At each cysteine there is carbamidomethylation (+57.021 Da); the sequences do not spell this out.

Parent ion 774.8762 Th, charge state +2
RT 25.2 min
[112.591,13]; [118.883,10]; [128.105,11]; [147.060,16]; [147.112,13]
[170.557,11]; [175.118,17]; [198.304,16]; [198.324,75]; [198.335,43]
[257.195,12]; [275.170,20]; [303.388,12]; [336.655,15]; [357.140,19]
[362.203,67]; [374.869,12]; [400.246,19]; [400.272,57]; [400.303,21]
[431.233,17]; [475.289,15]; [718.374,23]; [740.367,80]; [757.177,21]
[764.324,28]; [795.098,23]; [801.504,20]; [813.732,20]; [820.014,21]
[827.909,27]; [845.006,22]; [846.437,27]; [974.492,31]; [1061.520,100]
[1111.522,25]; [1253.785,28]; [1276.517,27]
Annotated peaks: y1 (147.112) | y3 (275.170) | y4 (362.203) | y5 (475.289) | y7 (718.374) | y8 (846.437) | y9 (974.492) | y10 (1061.520)
Peptide candidates:
1) ISGTESQQDQISGAK (confidence 99%)
Formula: C62H105N19O27 | Theoretical neutral mass: 1547.7427 Da | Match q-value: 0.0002 | Organism: Schistosoma mansoni | Order not fixed by the main ion series: I1-E5, D9-Q10, G13-A14

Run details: Organism: Schistosoma mansoni. Recorded for this sample: material: esophageal fragment of adult worm; time: adult, 45 days after mouse infection. For digestion, trypsin was used. Source instrument: Q Exactive HF.